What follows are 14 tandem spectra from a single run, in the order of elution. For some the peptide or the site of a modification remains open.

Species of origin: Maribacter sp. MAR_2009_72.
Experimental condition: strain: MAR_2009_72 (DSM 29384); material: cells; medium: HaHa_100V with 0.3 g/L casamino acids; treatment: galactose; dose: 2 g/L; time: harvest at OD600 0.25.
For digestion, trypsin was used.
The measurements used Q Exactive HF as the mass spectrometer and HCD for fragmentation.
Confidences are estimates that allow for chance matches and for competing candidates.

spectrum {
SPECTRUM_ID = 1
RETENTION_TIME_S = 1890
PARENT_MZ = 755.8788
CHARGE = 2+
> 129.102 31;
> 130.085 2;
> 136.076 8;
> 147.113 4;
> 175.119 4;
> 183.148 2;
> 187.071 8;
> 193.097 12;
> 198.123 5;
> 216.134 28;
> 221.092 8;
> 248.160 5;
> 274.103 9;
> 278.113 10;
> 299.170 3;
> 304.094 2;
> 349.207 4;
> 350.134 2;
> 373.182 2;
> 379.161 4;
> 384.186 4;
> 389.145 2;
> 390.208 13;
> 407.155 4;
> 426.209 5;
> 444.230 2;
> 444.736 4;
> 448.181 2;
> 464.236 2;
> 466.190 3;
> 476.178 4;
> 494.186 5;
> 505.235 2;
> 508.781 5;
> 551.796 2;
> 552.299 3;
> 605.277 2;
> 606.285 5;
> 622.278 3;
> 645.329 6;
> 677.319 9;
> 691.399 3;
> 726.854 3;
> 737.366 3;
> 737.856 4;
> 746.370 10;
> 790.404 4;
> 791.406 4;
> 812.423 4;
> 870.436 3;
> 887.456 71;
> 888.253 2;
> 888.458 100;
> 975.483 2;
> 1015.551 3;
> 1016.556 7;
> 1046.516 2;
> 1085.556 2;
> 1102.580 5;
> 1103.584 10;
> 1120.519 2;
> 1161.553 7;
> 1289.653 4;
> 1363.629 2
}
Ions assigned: 147.113 (y1), 248.160 (y2), 349.207 (y3), 464.236 (y4), 677.319 (y13^2), 426.209 (b4), 812.423 (b8), 975.483 (b9), 1046.516 (b10), 1161.553 (b11), 1363.629 (b13), 129.102 (y1-H2O), 130.085 (y1-NH3), 746.370 (parent-H2O^2), 136.076 (imm(Y))
Interpretation: RPGDITTAYADTTK picked at isotope +1
Confidence: 90%

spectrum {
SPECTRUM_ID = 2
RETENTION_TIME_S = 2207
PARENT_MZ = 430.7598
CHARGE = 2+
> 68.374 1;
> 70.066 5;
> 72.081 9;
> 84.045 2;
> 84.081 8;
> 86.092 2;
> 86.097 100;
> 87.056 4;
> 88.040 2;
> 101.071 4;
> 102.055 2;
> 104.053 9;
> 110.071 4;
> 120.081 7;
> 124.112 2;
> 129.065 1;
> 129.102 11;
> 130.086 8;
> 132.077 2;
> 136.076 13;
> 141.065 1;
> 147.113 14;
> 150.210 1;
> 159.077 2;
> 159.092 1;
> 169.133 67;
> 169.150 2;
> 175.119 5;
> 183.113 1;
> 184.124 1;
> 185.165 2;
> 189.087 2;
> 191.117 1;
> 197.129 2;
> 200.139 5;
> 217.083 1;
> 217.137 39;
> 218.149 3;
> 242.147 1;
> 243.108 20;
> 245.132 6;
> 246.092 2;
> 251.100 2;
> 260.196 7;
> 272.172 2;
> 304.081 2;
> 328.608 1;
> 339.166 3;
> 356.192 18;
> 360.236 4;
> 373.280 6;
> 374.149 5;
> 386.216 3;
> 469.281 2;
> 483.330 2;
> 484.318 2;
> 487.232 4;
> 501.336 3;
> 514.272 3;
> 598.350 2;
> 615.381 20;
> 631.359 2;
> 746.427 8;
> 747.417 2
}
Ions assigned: 147.113 (y1), 260.196 (y2), 373.280 (y3), 501.336 (y4), 615.381 (y5), 746.427 (y6), 245.132 (b2), 487.232 (b4), 129.102 (y1-H2O), 130.086 (y1-NH3), 483.330 (y4-H2O), 598.350 (y5-NH3), 217.137 (a2), 243.108 (internal NQ), 246.092 (internal MN), 356.192 (internal NQL), 374.149 (internal MNQ), 84.045 (imm(Q-NH3)), 84.081 (imm(K-NH3)), 86.097 (imm(L/I)), 87.056 (imm(N)), 101.071 (imm(Q)), 104.053 (imm(M))
Interpretation: LMNQLLK picked at isotope +1
Confidence: 99%

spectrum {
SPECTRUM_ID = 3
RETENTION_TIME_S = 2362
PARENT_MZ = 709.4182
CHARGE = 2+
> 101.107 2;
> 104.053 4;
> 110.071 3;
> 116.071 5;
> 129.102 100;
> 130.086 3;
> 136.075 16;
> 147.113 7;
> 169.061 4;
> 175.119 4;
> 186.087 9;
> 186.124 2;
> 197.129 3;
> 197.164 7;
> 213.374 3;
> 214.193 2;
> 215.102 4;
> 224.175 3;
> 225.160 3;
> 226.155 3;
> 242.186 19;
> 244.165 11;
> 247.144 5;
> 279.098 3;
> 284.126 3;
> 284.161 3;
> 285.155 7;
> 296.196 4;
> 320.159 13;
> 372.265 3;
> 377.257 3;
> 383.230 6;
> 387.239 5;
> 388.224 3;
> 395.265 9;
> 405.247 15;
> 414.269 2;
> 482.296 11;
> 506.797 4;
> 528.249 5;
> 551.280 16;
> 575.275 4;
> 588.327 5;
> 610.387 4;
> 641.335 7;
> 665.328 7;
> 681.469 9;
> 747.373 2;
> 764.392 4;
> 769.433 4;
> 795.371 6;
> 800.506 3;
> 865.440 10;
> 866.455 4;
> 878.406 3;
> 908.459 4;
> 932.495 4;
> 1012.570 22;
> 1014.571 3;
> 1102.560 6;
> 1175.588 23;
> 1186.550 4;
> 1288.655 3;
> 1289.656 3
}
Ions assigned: 147.113 (y1), 244.165 (y2), 372.265 (y3), 800.506 (y7), 506.797 (y9^2), 588.327 (y10^2), 242.186 (b2), 405.247 (b3), 932.495 (b8), 129.102 (y1-H2O), 130.086 (y1-NH3), 226.155 (y2-H2O), 224.175 (b2-H2O), 225.160 (b2-NH3), 387.239 (b3-H2O), 388.224 (b3-NH3), 214.193 (a2), 377.257 (a3), 284.126 (internal PDA), 528.249 (internal PDAML), 641.335 (internal PDAMLL), 101.107 (imm(K)), 104.053 (imm(M)), 136.075 (imm(Y))
Interpretation: IKYPDAMLLKPK picked at isotope +1
Confidence: 99%

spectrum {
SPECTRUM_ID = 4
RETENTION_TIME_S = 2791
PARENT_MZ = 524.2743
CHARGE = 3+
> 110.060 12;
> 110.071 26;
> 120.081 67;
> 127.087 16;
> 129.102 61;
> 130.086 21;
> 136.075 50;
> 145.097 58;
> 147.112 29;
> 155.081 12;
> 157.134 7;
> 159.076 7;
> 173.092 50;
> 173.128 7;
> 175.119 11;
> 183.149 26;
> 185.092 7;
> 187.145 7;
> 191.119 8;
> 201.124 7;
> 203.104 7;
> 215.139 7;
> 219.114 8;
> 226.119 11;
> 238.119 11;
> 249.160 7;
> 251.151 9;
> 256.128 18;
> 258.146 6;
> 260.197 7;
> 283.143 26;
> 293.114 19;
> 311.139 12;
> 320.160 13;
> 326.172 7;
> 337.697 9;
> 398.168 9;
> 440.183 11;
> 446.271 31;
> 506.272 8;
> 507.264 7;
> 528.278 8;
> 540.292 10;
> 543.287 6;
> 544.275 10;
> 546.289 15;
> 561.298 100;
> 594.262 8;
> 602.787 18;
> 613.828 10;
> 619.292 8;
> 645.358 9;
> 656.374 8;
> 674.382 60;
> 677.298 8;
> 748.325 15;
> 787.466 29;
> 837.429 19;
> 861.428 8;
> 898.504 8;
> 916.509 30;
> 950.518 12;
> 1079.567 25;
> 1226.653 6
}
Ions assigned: 147.112 (y1), 446.271 (y4), 561.298 (y5), 674.382 (y6), 337.697 (y6^2), 787.466 (y7), 916.509 (y8), 1079.567 (y9), 540.292 (y9^2), 613.828 (y10^2), 173.092 (b2), 129.102 (y1-H2O), 130.086 (y1-NH3), 544.275 (y5-NH3), 898.504 (y8-H2O), 155.081 (b2-H2O), 256.128 (b3-H2O), 145.097 (a2), 185.092 (internal TT-H2O), 191.119 (internal AF-CO), 203.104 (internal TT), 219.114 (internal AF), 283.143 (internal FY-CO), 293.114 (internal YE), 311.139 (internal FY), 320.160 (internal TAF), 440.183 (internal FYE), 120.081 (imm(F)), 136.075 (imm(Y))
Interpretation: ATTAFYEIIN[+0.9840]GNKK
Confidence: 98%
Precursor mass error: -1.8 ppm

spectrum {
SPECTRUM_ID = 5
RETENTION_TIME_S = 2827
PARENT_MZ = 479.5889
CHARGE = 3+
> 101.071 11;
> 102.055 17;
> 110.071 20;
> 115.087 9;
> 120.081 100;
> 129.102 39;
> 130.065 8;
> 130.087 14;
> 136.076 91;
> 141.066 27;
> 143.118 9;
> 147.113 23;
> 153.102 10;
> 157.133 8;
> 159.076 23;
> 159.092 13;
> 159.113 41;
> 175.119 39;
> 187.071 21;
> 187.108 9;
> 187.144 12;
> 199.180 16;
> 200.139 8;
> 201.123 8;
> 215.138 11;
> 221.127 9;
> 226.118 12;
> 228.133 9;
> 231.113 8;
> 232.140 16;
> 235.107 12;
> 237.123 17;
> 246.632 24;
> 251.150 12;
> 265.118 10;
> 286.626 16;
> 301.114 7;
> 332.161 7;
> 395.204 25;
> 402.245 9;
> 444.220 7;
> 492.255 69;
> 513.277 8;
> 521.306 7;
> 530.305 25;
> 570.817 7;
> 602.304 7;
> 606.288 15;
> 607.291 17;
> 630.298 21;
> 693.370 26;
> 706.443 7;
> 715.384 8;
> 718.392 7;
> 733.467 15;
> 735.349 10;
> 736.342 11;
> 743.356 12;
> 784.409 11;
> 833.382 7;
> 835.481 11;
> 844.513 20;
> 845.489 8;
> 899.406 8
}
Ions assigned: 175.119 (y1), 402.245 (y3), 530.305 (y4), 693.370 (y5), 444.220 (b4), 630.298 (b5), 513.277 (y4-NH3), 602.304 (a5), 101.071 (imm(Q)), 136.076 (imm(Y)), 159.092 (imm(W))
Interpretation: DRTAWLYQNIR picked at isotope +1
Confidence: 99%

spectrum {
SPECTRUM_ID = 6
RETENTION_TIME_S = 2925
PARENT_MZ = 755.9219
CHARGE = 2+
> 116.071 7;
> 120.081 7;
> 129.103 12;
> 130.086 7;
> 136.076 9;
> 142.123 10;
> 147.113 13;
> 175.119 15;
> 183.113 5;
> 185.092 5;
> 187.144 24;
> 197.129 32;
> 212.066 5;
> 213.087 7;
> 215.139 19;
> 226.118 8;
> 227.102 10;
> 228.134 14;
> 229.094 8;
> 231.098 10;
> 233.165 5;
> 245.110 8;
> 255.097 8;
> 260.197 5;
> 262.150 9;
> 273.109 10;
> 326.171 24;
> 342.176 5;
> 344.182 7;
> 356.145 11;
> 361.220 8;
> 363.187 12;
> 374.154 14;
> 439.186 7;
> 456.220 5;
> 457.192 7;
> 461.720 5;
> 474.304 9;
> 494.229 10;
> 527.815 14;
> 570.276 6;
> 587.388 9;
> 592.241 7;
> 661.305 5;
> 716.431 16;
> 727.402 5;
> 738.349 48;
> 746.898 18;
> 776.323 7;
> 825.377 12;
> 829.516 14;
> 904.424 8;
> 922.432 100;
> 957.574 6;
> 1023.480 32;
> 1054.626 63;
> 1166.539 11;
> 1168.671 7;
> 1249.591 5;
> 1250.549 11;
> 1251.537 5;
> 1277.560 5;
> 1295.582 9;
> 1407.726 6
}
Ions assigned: 175.119 (y1), 262.150 (y2), 361.220 (y3), 474.304 (y4), 587.388 (y5), 716.431 (y6), 829.516 (y7), 957.574 (y8), 1054.626 (y9), 527.815 (y9^2), 1168.671 (y10), 228.134 (b2), 342.176 (b3), 456.220 (b4)
Interpretation: LNNNPQLEIIVSR picked at isotope +1
Confidence: 99%

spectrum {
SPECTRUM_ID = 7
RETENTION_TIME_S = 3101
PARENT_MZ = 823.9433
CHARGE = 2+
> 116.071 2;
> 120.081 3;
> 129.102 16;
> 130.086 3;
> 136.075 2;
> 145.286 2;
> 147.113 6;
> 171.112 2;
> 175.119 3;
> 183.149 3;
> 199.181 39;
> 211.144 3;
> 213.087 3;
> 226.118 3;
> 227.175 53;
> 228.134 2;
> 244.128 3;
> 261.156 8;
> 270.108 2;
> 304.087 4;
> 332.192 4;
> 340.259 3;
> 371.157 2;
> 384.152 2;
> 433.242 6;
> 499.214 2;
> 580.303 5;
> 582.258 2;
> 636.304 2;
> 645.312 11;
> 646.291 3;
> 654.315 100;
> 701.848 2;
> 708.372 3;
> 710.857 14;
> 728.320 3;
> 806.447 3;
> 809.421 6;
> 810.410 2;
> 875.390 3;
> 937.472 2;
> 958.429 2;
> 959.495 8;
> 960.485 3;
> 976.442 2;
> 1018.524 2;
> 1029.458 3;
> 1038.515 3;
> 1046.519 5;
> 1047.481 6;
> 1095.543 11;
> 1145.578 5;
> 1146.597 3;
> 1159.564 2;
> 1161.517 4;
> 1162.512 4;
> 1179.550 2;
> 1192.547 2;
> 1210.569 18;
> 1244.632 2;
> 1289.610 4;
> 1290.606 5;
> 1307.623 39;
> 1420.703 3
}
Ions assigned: 147.113 (y1), 261.156 (y2), 332.192 (y3), 433.242 (y4), 580.303 (y5), 708.372 (y6), 809.421 (y7), 937.472 (y8), 1038.515 (y9), 1095.543 (y10), 1210.569 (y11), 1307.623 (y12), 654.315 (y12^2), 1420.703 (y13), 710.857 (y13^2), 227.175 (b2), 340.259 (b3), 129.102 (y1-H2O), 130.086 (y1-NH3), 244.128 (y2-NH3), 1192.547 (y11-H2O), 1289.610 (y12-H2O), 1290.606 (y12-NH3), 645.312 (y12-H2O^2), 701.848 (y13-H2O^2), 199.181 (a2), 183.149 (internal LP-CO), 211.144 (internal LP), 213.087 (internal PN[+0.9840]), 270.108 (internal PN[+0.9840]G), 371.157 (internal PN[+0.9840]GT), 499.214 (internal PN[+0.9840]GTQ), 120.081 (imm(F))
Interpretation: LILPN[+0.9840]GTQTQFTANK
Confidence: 99%
Precursor mass error: +2.7 ppm

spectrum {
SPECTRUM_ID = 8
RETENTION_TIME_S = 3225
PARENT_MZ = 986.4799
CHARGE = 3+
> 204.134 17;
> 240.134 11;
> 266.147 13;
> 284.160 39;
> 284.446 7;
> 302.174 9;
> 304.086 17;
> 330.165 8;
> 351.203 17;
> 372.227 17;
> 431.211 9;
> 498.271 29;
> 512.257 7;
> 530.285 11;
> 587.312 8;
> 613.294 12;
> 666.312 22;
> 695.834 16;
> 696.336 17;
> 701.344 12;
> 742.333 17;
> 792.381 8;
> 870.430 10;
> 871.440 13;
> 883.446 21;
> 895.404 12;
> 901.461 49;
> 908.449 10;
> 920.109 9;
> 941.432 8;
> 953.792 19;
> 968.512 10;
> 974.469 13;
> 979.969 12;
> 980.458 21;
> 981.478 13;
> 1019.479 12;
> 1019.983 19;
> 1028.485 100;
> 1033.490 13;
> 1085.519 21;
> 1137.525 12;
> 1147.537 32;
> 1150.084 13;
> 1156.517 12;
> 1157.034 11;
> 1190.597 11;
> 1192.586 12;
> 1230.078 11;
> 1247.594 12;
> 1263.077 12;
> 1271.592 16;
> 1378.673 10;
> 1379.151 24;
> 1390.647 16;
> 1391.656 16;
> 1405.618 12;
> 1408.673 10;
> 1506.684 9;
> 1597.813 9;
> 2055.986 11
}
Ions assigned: 204.134 (y2), 351.203 (y3), 498.271 (y4), 613.294 (y5), 742.333 (y6), 870.430 (y7), 1033.490 (y8), 1147.537 (y9), 1390.647 (y12), 695.834 (y12^2), 979.969 (y17^2), 2055.986 (y18), 1028.485 (y18^2), 1085.519 (y19^2), 1271.592 (y22^2), 1378.673 (y24^2), 302.174 (b3), 530.285 (b5), 901.461 (b8), 1230.078 (b22^2), 1019.479 (y18-H2O^2), 1019.983 (y18-NH3^2), 1263.077 (y22-NH3^2), 284.160 (b3-H2O), 883.446 (b8-H2O), 981.478 (b9-NH3), 980.458 (parent-NH3^3), 330.165 (internal TLD), 431.211 (internal TTLD), 666.312 (internal PPLNED), 696.336 (y12^2 13C), 871.440 (y7 13C), 1391.656 (y12 13C)
Interpretation: VTTLDEKNPPLNEDGSVNYKEDFFGK picked at isotope +1
Confidence: 99%

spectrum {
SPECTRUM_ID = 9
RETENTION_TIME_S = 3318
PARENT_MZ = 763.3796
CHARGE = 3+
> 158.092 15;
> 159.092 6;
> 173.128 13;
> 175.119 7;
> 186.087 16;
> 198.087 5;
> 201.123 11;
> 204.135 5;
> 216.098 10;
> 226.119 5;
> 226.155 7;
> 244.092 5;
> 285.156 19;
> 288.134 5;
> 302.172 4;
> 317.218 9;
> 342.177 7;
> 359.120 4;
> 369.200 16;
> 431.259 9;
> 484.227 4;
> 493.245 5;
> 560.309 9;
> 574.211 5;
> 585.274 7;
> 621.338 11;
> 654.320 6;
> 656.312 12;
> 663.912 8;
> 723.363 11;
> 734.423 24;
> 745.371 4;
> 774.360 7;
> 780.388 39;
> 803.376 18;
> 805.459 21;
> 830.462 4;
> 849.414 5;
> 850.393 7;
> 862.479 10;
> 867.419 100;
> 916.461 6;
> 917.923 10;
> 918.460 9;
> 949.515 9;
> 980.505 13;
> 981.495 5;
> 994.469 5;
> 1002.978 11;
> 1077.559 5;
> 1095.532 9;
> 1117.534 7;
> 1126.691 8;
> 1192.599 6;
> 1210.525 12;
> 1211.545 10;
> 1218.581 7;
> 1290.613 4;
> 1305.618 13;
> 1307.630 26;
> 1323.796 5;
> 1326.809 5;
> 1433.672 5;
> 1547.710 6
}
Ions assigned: 317.218 (y3), 431.259 (y4), 560.309 (y5), 723.363 (y6), 780.388 (y7), 867.419 (y8), 980.505 (y9), 1095.532 (y10), 226.155 (b2), 621.338 (b5), 734.423 (b6), 805.459 (b7), 862.479 (b8), 949.515 (b9), 1192.599 (b11), 1307.630 (b12), 654.320 (b12^2), 849.414 (y8-H2O), 850.393 (y8-NH3), 302.172 (b5-H2O^2), 745.371 (b14-H2O^2), 173.128 (internal IS-CO), 198.087 (internal SQ-H2O), 201.123 (internal IS), 216.098 (internal SQ), 244.092 (internal QD), 285.156 (internal NGI), 359.120 (internal QDD), 493.245 (internal PTFF)
Interpretation: KPTFFIAGSQDDISGYENGIK picked at isotope +1
Confidence: 99%

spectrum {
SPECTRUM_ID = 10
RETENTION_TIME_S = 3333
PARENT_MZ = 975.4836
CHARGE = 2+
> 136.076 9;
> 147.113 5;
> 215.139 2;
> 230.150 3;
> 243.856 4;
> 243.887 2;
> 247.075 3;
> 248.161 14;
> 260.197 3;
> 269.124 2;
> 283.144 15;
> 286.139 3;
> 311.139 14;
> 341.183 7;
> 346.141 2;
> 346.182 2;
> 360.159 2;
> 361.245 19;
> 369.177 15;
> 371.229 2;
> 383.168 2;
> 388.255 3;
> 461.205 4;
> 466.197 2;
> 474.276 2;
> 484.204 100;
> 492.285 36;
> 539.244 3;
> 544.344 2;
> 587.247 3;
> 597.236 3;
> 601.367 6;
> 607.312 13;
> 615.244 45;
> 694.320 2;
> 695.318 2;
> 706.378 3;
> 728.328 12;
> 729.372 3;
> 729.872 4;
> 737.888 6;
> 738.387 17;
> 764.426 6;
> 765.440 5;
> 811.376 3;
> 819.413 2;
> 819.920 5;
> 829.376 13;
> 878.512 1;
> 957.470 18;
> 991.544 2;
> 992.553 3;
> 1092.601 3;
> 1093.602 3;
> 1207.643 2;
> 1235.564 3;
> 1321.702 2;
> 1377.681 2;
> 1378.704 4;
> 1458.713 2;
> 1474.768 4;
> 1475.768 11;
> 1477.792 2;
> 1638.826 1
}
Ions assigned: 147.113 (y1), 260.197 (y2), 388.255 (y3), 544.344 (y5), 601.367 (y6), 764.426 (y7), 991.544 (y9), 1092.601 (y10), 1207.643 (y11), 1378.704 (y13), 1475.768 (y14), 738.387 (y14^2), 1638.826 (y15), 819.920 (y15^2), 311.139 (b2), 371.229 (y3-NH3), 1458.713 (y14-NH3), 729.372 (y14-H2O^2), 729.872 (y14-NH3^2), 283.144 (a2), 269.124 (internal PGN), 136.076 (imm(Y)), 992.553 (y9 13C), 1093.602 (y10 13C)
Interpretation: YFYPGNN[+0.9840]TNLYGGVQLK picked at isotope +1
Confidence: 65%
Other candidates: YFYPGNNTN[+0.9840]LYGGVQLK picked at isotope +1 - 15%; YFYPGN[+0.9840]NTNLYGGVQLK picked at isotope +1 - 10%

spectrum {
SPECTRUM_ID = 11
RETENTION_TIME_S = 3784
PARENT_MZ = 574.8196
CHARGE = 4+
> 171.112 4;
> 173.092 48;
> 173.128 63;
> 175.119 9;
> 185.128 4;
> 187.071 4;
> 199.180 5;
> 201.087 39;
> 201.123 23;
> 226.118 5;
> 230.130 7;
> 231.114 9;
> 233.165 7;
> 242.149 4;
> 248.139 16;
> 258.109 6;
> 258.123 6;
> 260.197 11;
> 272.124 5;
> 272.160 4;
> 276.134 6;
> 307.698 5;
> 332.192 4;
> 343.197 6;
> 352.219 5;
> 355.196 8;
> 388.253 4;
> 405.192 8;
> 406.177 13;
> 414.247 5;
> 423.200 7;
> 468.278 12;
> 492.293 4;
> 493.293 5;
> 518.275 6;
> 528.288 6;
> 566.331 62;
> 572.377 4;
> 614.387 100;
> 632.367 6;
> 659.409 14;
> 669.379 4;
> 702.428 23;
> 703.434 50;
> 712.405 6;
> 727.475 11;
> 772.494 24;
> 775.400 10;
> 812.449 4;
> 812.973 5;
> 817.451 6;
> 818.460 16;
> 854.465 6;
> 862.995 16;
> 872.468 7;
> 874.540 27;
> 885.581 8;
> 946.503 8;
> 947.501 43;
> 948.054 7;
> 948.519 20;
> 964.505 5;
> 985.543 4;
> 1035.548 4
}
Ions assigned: 260.197 (y2), 388.253 (y3), 572.377 (y5), 659.409 (y6), 772.494 (y7), 885.581 (y8), 862.995 (y16^2), 948.054 (y18^2), 632.367 (y18^3), 201.087 (b2), 272.124 (b3), 173.092 (a2), 258.109 (internal AEG), 272.160 (internal GIT), 343.197 (internal DKV)
Interpretation: AEAEGITSDKVATHLLSAIQLK picked at isotope +1
Confidence: 90%

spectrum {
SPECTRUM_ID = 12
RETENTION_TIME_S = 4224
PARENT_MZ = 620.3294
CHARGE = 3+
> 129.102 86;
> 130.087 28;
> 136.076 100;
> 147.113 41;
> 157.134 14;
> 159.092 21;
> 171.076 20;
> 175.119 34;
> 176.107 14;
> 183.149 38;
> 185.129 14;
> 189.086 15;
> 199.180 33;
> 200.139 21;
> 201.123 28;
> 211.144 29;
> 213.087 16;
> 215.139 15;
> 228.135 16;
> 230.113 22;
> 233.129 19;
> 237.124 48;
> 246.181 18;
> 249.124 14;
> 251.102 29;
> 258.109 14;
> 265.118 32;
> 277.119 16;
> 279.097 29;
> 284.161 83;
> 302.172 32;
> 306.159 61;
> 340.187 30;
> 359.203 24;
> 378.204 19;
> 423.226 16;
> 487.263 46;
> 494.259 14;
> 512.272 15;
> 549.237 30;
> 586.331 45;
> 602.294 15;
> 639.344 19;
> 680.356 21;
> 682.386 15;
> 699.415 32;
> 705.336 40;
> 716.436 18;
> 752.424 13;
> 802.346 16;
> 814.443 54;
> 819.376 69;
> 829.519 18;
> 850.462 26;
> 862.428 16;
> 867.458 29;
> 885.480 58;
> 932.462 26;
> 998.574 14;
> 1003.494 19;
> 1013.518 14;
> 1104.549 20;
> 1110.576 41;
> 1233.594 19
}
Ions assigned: 175.119 (y1), 306.159 (y2), 549.237 (y4), 705.336 (y6), 819.376 (y7), 932.462 (y8), 1003.494 (y9), 1104.549 (y10), 1233.594 (y11), 189.086 (b2), 302.172 (b3), 802.346 (y7-NH3), 171.076 (b2-H2O), 284.161 (b3-H2O), 340.187 (internal PLE), 512.272 (internal PLETA)
Interpretation: STLIPLETAINGVQDMR picked at isotope +1
Confidence: 99%

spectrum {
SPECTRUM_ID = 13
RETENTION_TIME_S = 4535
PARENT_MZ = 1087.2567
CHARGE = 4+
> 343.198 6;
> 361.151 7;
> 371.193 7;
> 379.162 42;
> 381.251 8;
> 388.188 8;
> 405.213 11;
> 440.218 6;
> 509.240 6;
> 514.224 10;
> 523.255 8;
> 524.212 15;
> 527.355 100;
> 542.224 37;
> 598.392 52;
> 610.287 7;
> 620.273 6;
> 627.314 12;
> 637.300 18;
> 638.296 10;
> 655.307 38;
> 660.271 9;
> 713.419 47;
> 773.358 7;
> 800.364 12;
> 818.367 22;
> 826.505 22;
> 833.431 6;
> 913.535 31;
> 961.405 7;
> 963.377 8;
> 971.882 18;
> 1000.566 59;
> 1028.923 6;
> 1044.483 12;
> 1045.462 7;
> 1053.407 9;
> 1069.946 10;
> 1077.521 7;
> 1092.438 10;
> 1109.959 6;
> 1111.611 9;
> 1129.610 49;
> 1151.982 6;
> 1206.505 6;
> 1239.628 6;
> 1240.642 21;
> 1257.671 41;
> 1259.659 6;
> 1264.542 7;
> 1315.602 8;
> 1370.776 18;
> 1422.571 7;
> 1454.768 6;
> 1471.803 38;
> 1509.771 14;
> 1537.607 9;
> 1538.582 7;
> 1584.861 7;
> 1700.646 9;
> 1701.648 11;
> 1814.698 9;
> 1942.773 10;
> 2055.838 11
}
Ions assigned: 527.355 (y5), 598.392 (y6), 713.419 (y7), 826.505 (y8), 913.535 (y9), 1000.566 (y10), 1129.610 (y11), 1257.671 (y12), 1471.803 (y14), 379.162 (b3), 542.224 (b4), 655.307 (b5), 818.367 (b6), 1111.611 (y11-H2O), 1240.642 (y12-NH3), 1454.768 (y14-NH3), 361.151 (b3-H2O), 524.212 (b4-H2O), 637.300 (b5-H2O), 800.364 (b6-H2O), 627.314 (a5), 343.198 (internal QIT), 371.193 (internal LQE), 381.251 (internal PGLL), 405.213 (internal QYL), 440.218 (internal YLY)
Interpretation: SYQYLYPEGETYHFMNTDDYNQITLQESSLDAPGLLK picked at isotope +2
Confidence: 75%
Other candidates: SYQYLYPEGETYHFMN[+0.9840]TDDYNQITLQESSLDAPGLLK picked at isotope +1 - 5%; SYQYLYPEGETYHFMNTDDYN[+0.9840]QITLQESSLDAPGLLK picked at isotope +1 - 5%
A deamidated peptide is hard to tell from a heavier isotope of the unmodified one.

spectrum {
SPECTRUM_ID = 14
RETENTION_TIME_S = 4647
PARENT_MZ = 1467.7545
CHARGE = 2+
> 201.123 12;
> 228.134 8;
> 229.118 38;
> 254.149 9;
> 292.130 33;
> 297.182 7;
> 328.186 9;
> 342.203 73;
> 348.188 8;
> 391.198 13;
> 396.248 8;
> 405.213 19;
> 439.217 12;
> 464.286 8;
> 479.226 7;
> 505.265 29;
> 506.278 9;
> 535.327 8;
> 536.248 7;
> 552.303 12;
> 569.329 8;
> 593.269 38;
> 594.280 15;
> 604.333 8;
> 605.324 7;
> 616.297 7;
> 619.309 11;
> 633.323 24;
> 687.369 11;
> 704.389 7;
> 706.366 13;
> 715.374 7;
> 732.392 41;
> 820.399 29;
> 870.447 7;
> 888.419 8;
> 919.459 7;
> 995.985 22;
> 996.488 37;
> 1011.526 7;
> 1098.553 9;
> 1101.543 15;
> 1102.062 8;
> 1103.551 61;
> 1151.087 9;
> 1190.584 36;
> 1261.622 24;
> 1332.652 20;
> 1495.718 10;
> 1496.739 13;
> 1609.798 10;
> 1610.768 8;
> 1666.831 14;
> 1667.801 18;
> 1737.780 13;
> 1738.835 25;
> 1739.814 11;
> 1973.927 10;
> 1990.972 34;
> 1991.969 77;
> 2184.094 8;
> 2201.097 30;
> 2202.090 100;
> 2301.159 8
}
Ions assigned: 348.188 (y3), 479.226 (y4), 536.248 (y5), 593.269 (y6), 706.366 (y7), 820.399 (y8), 919.459 (y9), 1103.551 (y11), 1190.584 (y12), 1261.622 (y13), 1332.652 (y14), 1495.718 (y15), 1610.768 (y16), 1667.801 (y17), 1738.835 (y18), 1991.969 (y21), 996.488 (y21^2), 2202.090 (y23), 1101.543 (y23^2), 2301.159 (y24), 1151.087 (y24^2), 229.118 (b2), 342.203 (b3), 505.265 (b4), 633.323 (b5), 732.392 (b6), 1973.927 (y21-H2O), 2184.094 (y23-H2O), 616.297 (b5-NH3), 715.374 (b6-NH3), 201.123 (a2), 228.134 (internal QV), 254.149 (internal PGV), 292.130 (internal YQ), 391.198 (internal YQV), 405.213 (internal LYQ), 464.286 (internal PLPGV), 535.327 (internal PLPGVA)
Interpretation: DLLYQVPLPGVAGN[+0.9840]YAASPSVNIGGMSNK picked at isotope +1
Confidence: 90%